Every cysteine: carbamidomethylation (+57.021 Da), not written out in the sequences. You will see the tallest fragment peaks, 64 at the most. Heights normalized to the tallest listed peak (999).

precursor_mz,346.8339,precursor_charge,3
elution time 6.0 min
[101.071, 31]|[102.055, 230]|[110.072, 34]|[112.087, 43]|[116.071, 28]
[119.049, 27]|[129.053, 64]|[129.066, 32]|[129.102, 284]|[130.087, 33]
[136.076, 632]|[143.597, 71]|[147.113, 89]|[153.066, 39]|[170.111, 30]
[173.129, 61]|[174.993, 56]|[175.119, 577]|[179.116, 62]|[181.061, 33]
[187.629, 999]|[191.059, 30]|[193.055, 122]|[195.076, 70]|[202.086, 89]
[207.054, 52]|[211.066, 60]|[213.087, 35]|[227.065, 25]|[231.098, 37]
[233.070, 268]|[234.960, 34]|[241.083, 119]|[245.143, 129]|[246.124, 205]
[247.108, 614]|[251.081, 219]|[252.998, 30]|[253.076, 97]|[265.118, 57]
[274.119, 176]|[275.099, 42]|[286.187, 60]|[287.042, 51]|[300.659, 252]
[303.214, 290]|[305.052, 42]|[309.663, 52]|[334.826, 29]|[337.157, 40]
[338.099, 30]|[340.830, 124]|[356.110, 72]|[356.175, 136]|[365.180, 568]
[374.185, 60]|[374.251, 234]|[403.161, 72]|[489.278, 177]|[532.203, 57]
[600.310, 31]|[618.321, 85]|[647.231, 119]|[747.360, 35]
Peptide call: QYEEDAKR
Match confidence: 99%
Mods: none
Molecular formula: C43H67N13O17
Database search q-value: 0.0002
Protein match: Complement C3 (LOC106569365, A0A1S3LZ12)
Position in protein: 675-682
Protein's organism: Salmo salar
Order taken from the database: Q1-Y2
Marked peaks: y(1)+ 175.119, y(2)+ 303.214, y(3)+ 374.251, y(3)++ 187.629, y(4)+ 489.278, y(4)++ 245.143, y(5)+ 618.321, y(5)++ 309.663, y(6)+ 747.360, y(6)++ 374.185, y(2)-NH3+ 286.187, y(2)-NH3++ 143.597, y(3)-NH3++ 179.116, y(5)-H2O+ 600.310, y(5)-H2O++ 300.659, y(6)-H2O++ 365.180, b(2)-H2O+ 274.119, b(2)-NH3+ 275.099, b(3)-H2O+ 403.161, b(4)-H2O+ 532.203, b(5)-H2O+ 647.231, a(1)+ 101.071, parent-H2O+++ 340.830, immonium E 102.055, immonium R-NH3 112.087, immonium Y 136.076

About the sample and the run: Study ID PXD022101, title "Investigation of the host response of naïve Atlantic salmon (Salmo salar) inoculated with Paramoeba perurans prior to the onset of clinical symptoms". The sample was taken from Salmo salar. Experimental condition: material: blood serum. Protease for the digest: trypsin. Mass spectrometer: Q Exactive. Fragmentation method: HCD.